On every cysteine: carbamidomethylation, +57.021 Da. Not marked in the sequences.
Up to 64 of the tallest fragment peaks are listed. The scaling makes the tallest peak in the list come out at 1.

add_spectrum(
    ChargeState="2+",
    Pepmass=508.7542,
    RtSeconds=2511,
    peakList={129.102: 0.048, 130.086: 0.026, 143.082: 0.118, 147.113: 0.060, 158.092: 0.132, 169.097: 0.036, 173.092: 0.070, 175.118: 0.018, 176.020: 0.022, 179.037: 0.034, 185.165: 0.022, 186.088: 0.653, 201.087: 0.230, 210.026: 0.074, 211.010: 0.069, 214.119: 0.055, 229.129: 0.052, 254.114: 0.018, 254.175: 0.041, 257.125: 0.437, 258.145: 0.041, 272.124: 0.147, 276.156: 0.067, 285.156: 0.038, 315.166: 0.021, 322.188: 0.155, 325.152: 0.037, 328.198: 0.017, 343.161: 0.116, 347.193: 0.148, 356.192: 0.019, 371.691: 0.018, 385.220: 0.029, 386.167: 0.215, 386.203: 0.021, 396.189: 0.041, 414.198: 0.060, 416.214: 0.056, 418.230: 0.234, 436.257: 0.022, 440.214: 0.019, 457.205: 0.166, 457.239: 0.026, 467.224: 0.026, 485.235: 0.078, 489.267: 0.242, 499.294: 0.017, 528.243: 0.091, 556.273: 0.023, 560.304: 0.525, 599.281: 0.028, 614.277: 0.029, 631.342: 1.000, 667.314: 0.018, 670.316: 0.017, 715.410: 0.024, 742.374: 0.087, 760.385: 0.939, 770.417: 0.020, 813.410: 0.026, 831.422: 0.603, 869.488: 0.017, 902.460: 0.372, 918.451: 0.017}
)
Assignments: y1 +K = 147.11; y2 +E = 276.16; y3 +A = 347.19; y4 +A = 418.23; y5 +A = 489.27; y6 +A = 560.30; y7 +A = 631.34; y8 +E = 760.39; y9 +A = 831.42; y9^2+ = 416.21; y10 +A = 902.46; b2 +[Carbamyl]-AA = 186.09; b3 +A = 257.13; b4 +E = 386.17; b5 +A = 457.21; b6 +A = 528.24; b7 +A = 599.28; b8 +A = 670.32; y1-H2O = 129.10; y1-NH3 = 130.09; y2-H2O = 258.15; y8-H2O = 742.37; y8-H2O^2+ = 371.69; y9-H2O = 813.41; a2 = 158.09; a3 = 229.13; internal AA = 143.08; internal AE-CO = 173.09; internal AE = 201.09; internal AAA = 214.12; internal AAE-H2O = 254.11; internal AAE = 272.12; internal AAAA = 285.16; internal AAEA = 343.16
Shortlist:
* [Carbamyl]-AAAEAAAAAEK, high, 90%
Formula: C41H69N13O17
Precursor mass error: +0.4 ppm
Backbone bonds with an ion: 10 of 10
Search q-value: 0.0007
Protein match: Methyl-accepting transducer domain-containing protein (cbdbA727, A0A916NZ72)
Location: 87-97
Protein's organism: Dehalococcoides mccartyi
Order not fixed by the main ion series: none

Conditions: Sample origin: Dehalococcoides mccartyi CBDB1. Digestion protease: trypsin.